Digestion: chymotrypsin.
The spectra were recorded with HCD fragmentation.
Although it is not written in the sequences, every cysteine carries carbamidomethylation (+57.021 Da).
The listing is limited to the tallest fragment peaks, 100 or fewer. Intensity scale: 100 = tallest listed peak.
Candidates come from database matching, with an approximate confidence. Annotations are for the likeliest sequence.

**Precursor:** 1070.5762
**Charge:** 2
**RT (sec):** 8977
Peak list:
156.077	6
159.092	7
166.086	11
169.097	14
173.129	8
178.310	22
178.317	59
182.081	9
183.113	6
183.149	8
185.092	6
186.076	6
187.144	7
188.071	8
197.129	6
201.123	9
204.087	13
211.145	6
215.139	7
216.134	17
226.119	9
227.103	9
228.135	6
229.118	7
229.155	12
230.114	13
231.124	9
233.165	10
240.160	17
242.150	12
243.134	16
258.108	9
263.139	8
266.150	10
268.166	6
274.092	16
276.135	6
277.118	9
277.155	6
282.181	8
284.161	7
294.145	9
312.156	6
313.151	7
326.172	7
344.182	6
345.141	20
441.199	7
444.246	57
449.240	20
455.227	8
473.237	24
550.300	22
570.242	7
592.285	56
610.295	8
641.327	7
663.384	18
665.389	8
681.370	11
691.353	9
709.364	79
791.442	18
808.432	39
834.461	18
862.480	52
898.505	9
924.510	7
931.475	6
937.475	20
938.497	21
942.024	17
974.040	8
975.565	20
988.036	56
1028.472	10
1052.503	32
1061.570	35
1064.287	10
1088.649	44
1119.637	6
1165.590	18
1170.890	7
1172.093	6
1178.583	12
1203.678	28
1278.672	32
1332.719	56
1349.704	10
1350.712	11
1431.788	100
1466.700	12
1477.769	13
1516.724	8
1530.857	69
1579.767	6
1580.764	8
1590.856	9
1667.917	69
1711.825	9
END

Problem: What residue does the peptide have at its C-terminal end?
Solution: Phenylalanine, symbol F.

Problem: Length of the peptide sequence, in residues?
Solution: The peptide is 19 residues long.

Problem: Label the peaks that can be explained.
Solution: {"166.086": "y1", "550.300": "y4", "663.384": "y5", "791.442": "y6", "862.480": "y7", "975.565": "y8", "1088.649": "y9", "1203.678": "y10", "1332.719": "y11", "1431.788": "y12", "1530.857": "y13", "1667.917": "y14", "834.461": "y14++", "898.505": "y15++", "942.024": "y16++", "258.108": "b3", "345.141": "b4", "473.237": "b5", "610.295": "b6", "709.364": "b7", "808.432": "b8", "937.475": "b9", "1052.503": "b10", "1165.590": "b11", "1278.672": "b12", "1349.704": "b13", "1477.769": "b14", "1590.856": "b15", "938.497": "b17++", "988.036": "b18++", "455.227": "b5-H2O", "592.285": "b6-H2O", "691.353": "b7-H2O", "230.114": "a3", "681.370": "a7", "1061.570": "precursor-H2O++", "201.123": "int VE-CO", "216.134": "int SK", "229.118": "int VE", "242.150": "int QI", "1350.712": "b13 13C"}

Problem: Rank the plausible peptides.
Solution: {"AGESKHVVEDLIAQIREVF": "secure"}

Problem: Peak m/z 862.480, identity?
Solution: m/z 862.480, ion y7, the last 7 residues (AQIREVF), charge 1+.

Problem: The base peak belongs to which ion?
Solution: m/z 1431.788 is identified as y12, representing the last 12 residues (VEDLIAQIREVF), charge 1+.

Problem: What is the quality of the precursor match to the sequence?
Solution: Since the calculated m/z is 1070.5735, the error works out to +2.5 ppm.

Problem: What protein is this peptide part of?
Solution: Neprilysin (MME, P08473), residues 433 to 451.